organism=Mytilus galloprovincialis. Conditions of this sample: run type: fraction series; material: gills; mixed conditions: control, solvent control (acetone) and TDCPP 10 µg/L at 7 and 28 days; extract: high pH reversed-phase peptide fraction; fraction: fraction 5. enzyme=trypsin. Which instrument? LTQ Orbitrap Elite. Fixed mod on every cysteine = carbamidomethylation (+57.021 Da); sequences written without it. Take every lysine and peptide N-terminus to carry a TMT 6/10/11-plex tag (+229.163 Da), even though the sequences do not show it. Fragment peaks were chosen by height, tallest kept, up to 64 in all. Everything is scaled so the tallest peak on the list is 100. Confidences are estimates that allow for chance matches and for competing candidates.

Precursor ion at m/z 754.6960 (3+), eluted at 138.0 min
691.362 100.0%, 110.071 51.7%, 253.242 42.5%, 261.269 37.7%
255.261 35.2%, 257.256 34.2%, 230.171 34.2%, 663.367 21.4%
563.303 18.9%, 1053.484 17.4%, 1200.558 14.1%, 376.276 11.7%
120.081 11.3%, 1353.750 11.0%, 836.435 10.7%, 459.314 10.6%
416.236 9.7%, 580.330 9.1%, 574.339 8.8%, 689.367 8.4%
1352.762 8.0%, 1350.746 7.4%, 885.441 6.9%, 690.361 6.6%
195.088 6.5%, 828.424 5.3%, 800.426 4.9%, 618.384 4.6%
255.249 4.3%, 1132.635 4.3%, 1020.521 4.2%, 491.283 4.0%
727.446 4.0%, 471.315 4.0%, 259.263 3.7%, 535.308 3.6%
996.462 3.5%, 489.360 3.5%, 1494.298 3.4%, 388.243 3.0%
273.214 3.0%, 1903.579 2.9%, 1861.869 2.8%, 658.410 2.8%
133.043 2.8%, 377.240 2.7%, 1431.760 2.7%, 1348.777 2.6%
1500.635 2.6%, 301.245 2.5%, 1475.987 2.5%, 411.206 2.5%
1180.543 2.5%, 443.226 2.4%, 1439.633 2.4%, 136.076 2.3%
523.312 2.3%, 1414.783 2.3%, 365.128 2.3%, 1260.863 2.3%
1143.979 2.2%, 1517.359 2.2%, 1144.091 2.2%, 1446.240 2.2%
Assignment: GEFQHGLFGCFDDM[Oxidation]K
Reliability: very strong
Calculated mass: 2261.0651 Da | Backbone bonds with an ion: 7 of 14 | Protein match: Uncharacterized protein (MGAL_10B061563, A0A8B6DSU5) | Position in protein: 2-16 | Neutral mass: 2261.066 Da | Order not fixed by the main ion series: G1-E2, L7-D13
Assignments:
110.07 Imm-H
120.08 Imm-F
133.04 Imm-C(cam)
230.17 tag ion
365.13 internal FGC
376.28 y1
388.24 a2
416.24 b2
443.23 b6^2
459.31 y2-CH4SO
523.31 y2
535.31 a3
563.30 b3
574.34 y3-CH4SO
663.37 a4
689.37 y4-CH4SO
691.36 b4
800.43 a5
828.42 b5
836.44 y5-CH4SO
885.44 b6
996.46 y6-CH4SO
1053.48 y7-CH4SO
1200.56 y8-CH4SO